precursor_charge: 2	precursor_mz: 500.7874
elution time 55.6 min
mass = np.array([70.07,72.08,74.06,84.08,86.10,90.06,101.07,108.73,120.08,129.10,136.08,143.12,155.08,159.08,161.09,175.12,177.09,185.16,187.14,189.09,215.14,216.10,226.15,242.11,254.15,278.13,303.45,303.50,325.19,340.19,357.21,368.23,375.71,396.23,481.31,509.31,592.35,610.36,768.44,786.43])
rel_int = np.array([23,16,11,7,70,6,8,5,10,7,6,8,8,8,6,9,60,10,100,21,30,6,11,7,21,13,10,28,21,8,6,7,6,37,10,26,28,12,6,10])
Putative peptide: TLPGVAALTSA (0.99)
Modifications: none; Bond coverage: 5 of 10; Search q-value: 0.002; Protein's organism: Drosophila melanogaster; Neutral mass: 999.560 Da
Ion assignments:
  187.14 a2
  86.10 imm L/I
  177.09 y2
  396.23 internal PGVAA
  215.14 b2
  592.35 b7-H2O
  509.31 internal PGVAAL
  70.07 imm P
  325.19 internal PGVA
  254.15 internal PGV
  189.09 internal TS
  72.08 imm V
  278.13 y3
  610.36 b7
  74.06 a1
  786.43 y9
  159.08 y2-H2O
  155.08 internal PG
  357.21 internal AALT
  90.06 y1
  161.09 internal TS-CO
  768.44 y9-H2O

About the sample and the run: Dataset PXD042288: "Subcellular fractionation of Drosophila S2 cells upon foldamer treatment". The sample under study is from Drosophila melanogaster. Recorded for this sample: material: cultured cells; medium: Schneider's Drosophila medium; time: 48 h. Protein cleavage by trypsin. Run on Q Exactive HF, fragmented with HCD.